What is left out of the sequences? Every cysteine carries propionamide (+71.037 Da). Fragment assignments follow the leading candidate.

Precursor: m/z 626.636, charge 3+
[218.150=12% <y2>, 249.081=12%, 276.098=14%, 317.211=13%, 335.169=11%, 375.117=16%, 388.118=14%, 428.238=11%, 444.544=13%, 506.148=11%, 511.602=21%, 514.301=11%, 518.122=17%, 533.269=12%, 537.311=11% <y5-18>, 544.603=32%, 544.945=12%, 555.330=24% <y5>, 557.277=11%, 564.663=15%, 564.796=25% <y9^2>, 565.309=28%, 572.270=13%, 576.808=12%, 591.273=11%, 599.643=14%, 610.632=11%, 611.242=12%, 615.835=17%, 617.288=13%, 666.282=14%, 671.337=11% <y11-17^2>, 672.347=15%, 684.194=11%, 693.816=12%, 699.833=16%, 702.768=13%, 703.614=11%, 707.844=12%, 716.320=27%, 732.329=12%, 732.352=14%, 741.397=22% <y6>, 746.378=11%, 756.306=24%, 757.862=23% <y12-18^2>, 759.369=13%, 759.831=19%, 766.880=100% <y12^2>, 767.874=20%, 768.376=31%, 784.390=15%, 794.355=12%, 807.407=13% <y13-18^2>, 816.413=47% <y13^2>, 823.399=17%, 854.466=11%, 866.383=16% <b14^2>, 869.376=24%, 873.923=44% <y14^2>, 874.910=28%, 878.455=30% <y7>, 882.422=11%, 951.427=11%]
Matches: {"MDVCETHLHWHTVAK": "secure, 99%"}
Modifications: only the fixed ones | Elemental formula: C82H124N24O23S2 | Backbone bonds with an ion: 9 of 14 | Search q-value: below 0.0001 | Protein match: Amyloid-beta precursor protein (APP, P05067) | Taxon: Homo sapiens

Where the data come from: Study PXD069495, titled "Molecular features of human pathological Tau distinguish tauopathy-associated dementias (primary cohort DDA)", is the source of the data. The sample was prepared from Homo sapiens. Sample details: material: cerebral cortex; clinical group: chronic traumatic encephalopathy; extract: sarkosyl-insoluble fraction. The peptides result from digestion with trypsin. Data acquired on timsTOF Pro.